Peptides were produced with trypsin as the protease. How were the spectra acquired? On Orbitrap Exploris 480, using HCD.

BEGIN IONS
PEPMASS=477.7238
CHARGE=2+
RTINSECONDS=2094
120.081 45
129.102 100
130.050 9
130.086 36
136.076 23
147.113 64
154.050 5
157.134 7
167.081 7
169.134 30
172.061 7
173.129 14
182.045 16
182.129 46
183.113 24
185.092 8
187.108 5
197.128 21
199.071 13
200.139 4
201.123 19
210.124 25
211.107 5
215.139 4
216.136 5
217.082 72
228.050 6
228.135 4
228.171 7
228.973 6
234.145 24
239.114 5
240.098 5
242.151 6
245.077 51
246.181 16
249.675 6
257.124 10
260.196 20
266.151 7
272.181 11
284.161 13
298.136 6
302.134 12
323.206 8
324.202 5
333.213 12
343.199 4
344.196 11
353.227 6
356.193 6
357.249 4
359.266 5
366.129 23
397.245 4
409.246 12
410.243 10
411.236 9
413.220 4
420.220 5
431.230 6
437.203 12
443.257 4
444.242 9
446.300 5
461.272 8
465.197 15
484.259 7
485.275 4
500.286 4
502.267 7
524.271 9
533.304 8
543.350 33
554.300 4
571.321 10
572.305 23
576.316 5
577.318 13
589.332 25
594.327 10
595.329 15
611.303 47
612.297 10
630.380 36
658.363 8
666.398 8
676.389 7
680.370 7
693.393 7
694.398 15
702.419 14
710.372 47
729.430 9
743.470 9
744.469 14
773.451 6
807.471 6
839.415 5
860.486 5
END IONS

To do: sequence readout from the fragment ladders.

The neutral mass of the precursor (m/z 477.7238, 2+) is 953.433 Da.

y ladder as read from the C-terminus, with water plus a proton (19.018) as the base:
y1 147.113: +128.095 = K
y2 246.181: +99.068 = V
y3 409.246: +163.065 = Y
y4 524.271: +115.025 = D
y5 611.303: +87.032 = S
y6 710.372: +99.069 = V
y7 839.415: +129.043 = E
MH+ exceeds the last y ion by 115.03, corresponding to D

matched_peptide = DEVSDYVK; calculated_mass = 953.434 Da.

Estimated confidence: 99%
Fragment assignments:
mz,ion
129.102,y1-H2O
217.082,a2
147.113,y1
245.077,b2
710.372,y6
611.303,y5
130.086,y1-NH3
366.129,internal SDY
136.076,immonium Y
246.181,y2
465.197,internal VSDY
409.246,y3
302.134,internal VSD
524.271,y4
839.415,y7
Probable second peptide in the scan: VKPVFSAIQQVSK, 3+, precursor 477.62. Ions: b2 228.171, y2 234.145, y3 333.213, y4 461.272, y5 589.332, y6 702.419, b7 729.430, y7 773.451, y8 860.486